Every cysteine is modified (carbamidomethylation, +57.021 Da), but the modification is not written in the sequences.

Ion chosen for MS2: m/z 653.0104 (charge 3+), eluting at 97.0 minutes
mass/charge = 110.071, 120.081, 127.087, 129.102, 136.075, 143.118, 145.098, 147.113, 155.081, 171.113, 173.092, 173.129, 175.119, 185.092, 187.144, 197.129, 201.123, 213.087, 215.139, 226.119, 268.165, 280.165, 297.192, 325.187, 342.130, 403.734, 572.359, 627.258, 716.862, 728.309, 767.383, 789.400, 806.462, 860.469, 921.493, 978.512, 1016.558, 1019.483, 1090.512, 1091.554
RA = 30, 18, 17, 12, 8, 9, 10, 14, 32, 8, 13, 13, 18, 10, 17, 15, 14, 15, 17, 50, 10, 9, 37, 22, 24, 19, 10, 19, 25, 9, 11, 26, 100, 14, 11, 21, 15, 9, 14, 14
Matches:
1) GPAVVTPDELGDPHNLGLR: confident
Modified residues: none
Formula: C85H137N25O28
Calculated mass: 1956.0065 Da
Matched intensity: 68%
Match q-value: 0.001
Observed mass: 1956.009 Da
Termini: one end was not made by the enzyme
Fragment matches:
imm(H)	110.071
a2	127.087
internal AV-CO	143.118
b2	155.081
internal AV	171.113
internal VT-CO	173.129
y1	175.119
internal PD-CO	185.092
internal VT	201.123
internal PD	213.087
b3	226.119
internal PAV	268.165
a4	297.192
b4	325.187
internal PDE	342.130
y7 2+	403.734
internal PDELGD	627.258
y13 2+	716.862
y14 2+	767.383
y7	806.462
y8	921.493
y9	978.512

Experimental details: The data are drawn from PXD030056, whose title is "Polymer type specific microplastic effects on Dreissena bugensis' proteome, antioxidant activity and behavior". Source organism: Dreissena rostriformis bugensis. Experimental condition: material: digestive gland. The proteins were cleaved with trypsin. Note that the instrument was Q Exactive HF-X.